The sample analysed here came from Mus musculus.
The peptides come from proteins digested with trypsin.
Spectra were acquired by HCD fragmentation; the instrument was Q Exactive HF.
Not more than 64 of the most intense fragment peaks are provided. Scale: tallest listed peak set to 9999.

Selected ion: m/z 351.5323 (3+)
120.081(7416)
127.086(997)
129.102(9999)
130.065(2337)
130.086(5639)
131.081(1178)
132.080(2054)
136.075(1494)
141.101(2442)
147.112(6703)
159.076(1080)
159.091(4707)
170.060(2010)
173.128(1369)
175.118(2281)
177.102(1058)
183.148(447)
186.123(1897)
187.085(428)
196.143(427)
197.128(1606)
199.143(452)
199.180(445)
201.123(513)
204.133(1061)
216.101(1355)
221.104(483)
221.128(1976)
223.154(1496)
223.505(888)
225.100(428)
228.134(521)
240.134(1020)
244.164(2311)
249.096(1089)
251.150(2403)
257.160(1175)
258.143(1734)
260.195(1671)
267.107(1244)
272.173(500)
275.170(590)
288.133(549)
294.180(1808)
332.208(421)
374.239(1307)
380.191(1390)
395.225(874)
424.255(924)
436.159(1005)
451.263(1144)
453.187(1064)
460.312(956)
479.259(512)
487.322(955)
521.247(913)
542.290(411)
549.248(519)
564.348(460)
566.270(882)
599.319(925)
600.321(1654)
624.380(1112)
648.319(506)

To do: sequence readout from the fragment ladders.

Precursor (3+) at m/z 351.5323: neutral mass 1051.575 Da.

y ladder, starting at 19.018 for water plus a proton, read from the C-terminus:
y1 147.112: +128.094 = K
y2 275.170: +128.058 = Q
y3 374.239: +99.069 = V
y4 487.322: +113.083 = L/I
y5 624.380: +137.058 = H
From the final y ion to the whole peptide (MH+): 428.20 = an unread stretch

The steps fix [gap 428.20]HLVQK, where a mass stands for residues that they leave open. Any L could be I.

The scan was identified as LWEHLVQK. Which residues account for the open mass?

- LWE: calculated 428.206, observed 428.20
Peptide mass: 1051.581 Da (calculated).

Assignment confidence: secure, 99%
Interpreted peaks:
- 147.112: y1
- 275.170: y2
- 374.239: y3
- 487.322: y4
- 244.164: y4^2
- 624.380: y5
- 566.270: b4
- 129.102: y1-18
- 130.086: y1-17
- 257.160: y2-18
- 258.143: y2-17
- 272.173: a2
- 380.191: internal EHL
- 453.187: internal WEH
- 479.259: internal EHLV
- 159.091: Imm-W